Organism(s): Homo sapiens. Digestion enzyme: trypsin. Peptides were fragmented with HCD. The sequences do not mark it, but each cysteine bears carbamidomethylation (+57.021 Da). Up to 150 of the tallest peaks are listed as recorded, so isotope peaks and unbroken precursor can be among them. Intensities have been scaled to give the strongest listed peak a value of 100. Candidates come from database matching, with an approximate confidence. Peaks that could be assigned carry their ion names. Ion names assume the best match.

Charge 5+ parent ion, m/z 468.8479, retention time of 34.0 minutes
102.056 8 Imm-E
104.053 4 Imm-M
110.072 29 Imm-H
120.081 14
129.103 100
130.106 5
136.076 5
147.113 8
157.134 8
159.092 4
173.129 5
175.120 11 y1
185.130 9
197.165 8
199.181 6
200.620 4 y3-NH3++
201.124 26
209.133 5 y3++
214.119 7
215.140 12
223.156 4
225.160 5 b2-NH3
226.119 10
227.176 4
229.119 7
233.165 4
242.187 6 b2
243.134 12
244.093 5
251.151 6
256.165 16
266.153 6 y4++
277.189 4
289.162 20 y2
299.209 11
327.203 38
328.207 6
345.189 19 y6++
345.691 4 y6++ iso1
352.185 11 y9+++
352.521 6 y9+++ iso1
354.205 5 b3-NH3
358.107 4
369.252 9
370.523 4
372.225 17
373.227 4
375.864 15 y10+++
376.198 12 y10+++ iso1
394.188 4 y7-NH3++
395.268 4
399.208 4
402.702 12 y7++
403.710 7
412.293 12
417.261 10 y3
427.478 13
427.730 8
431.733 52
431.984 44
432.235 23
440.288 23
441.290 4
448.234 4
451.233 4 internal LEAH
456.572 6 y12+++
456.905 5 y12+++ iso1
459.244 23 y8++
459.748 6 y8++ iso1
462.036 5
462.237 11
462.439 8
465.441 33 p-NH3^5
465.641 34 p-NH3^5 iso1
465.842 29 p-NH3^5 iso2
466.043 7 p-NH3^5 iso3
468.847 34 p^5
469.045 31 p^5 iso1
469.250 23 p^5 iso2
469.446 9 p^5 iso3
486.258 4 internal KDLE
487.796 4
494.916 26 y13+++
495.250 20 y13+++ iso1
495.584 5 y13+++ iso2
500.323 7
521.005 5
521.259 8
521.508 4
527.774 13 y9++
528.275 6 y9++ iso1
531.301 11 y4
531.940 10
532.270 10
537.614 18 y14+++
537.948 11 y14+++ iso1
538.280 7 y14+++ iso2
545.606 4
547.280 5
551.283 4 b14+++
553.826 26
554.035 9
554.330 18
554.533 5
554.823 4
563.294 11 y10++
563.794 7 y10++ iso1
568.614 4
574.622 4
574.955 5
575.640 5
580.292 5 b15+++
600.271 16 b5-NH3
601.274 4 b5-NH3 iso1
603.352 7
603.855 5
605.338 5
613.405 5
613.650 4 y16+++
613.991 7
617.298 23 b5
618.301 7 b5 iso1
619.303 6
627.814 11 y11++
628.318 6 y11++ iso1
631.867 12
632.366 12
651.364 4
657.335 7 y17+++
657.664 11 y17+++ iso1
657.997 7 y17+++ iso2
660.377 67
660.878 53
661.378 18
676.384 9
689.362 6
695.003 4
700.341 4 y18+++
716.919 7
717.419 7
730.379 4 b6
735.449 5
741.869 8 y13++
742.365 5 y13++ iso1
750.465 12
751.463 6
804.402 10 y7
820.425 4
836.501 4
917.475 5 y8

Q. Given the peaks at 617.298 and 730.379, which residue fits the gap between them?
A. The gap is 113.081, which matches leucine or isoleucine (L/I), residue mass 113.084.

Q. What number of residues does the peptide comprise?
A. Length: 20 residues.

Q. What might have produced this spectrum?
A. KLEMDLKDLEAHIDSANKNR (99%)

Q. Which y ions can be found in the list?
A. y1, y2, y3, y4, y6, y7, y8, y9, y10, y11, y12, y13, y14, y16, y17 and y18.

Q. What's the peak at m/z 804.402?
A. m/z 804.402 corresponds to y7, i.e. the last 7 residues (DSANKNR), charge 1+.

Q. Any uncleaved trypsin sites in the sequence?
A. Yes: after K1, K7 and K18 (3 in all).

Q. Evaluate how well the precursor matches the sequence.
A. The computed m/z is 468.8453; the error is therefore +5.4 ppm.